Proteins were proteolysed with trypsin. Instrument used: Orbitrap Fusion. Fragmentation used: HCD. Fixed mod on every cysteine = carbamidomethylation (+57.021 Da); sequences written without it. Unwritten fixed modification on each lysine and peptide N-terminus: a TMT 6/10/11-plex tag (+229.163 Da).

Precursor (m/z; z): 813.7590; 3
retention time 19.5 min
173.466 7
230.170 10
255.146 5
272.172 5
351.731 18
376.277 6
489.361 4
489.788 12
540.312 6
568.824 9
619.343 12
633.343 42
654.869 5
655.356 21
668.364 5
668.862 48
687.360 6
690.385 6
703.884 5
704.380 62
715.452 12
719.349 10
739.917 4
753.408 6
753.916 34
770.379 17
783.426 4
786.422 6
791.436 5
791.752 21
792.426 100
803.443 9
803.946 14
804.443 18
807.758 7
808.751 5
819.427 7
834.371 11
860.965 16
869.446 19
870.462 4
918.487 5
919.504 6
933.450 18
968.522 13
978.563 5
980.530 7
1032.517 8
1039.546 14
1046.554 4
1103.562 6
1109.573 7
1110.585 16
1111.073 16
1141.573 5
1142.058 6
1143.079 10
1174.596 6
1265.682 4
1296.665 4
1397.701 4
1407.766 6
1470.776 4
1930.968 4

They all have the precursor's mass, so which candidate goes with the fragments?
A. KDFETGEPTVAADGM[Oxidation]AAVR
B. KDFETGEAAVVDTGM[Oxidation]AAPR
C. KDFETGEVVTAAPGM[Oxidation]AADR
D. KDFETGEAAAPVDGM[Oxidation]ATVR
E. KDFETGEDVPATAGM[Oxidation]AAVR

B = KDFETGEAAVVDTGM[Oxidation]AAPR. Matching the b and y ions to the spectrum gives 8 for A, 20 for B, 8 for C, 13 for D and 8 for E.

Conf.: secure
What each peak is: {"272.172": "y(2) +PR", "719.349": "y(7)", "834.371": "y(8) +D", "933.450": "y(9) +V", "1032.517": "y(10) +V", "1103.562": "y(11) +A", "1174.596": "y(12) +A", "351.731": "b(2)++ +KD", "978.563": "b(4) +FE", "489.788": "b(4)++", "540.312": "b(5)++ +T", "568.824": "b(6)++ +G", "1265.682": "b(7) +E", "633.343": "b(7)++", "668.862": "b(8)++ +A", "1407.766": "b(9) +A", "704.380": "b(9)++", "753.916": "b(10)++ +V", "803.443": "b(11)++ +V", "860.965": "b(12)++ +D", "255.146": "y(2)-NH3", "655.356": "y(7)-CH4SO", "770.379": "y(8)-CH4SO", "869.446": "y(9)-CH4SO", "968.522": "y(10)-CH4SO", "1110.585": "y(12)-CH4SO", "1296.665": "y(14)-CH4SO", "1397.701": "y(15)-CH4SO", "792.426": "prec-CH4SO+++", "807.758": "prec-H2O+++", "230.170": "tag ion", "803.946": "b(11)++ isotope", "804.443": "b(11)++ 2nd isotope"}